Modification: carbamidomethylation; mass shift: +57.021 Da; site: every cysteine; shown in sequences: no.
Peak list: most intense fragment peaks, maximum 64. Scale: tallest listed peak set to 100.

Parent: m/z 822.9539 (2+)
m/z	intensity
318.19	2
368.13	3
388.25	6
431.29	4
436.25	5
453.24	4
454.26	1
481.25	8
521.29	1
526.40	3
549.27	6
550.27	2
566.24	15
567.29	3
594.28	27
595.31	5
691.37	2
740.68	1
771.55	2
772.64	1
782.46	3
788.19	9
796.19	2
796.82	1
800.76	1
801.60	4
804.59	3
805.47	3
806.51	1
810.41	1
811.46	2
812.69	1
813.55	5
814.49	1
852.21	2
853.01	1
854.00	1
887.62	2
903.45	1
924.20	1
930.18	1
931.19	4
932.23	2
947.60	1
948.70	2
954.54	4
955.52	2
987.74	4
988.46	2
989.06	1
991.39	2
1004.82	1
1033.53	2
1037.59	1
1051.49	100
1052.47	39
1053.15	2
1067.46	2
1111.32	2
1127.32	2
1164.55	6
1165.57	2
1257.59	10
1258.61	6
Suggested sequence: YGFLLPPDQIIPSGK
Assignment confidence: very high
Not ruled out: none
PTMs: none | Elemental formula: C79H121N17O21 | Calculated monoisotopic mass: 1643.8923 Da | Precursor mass error: +0.6 ppm | Intensity explained: 71% | Bond coverage: 6 of 14 | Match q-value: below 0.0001 | Order not shown by the fragments: Y1-F3, D8-I11, P12-K15
Fragment matches:
mz,ion
388.25,y4
954.54,y9
1051.49,y10
526.40,y10++
1164.55,y11
368.13,b3
481.25,b4
594.28,b5
788.19,b7
1257.59,b11
453.24,a4
566.24,a5
595.31,b5 isotope
955.52,y9 isotope
1052.47,y10 isotope
1165.57,y11 isotope
1258.61,b11 isotope

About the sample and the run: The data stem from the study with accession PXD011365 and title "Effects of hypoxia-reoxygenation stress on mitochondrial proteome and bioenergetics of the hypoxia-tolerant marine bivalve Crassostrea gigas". This one is from Magallana gigas. Conditions of this sample: material: gill mitochondria; extract: phosphoprotein-enriched mitochondrial proteins. Cleavage enzyme: trypsin. Low-resolution MS/MS; allow 0.5 m/z on fragment masses.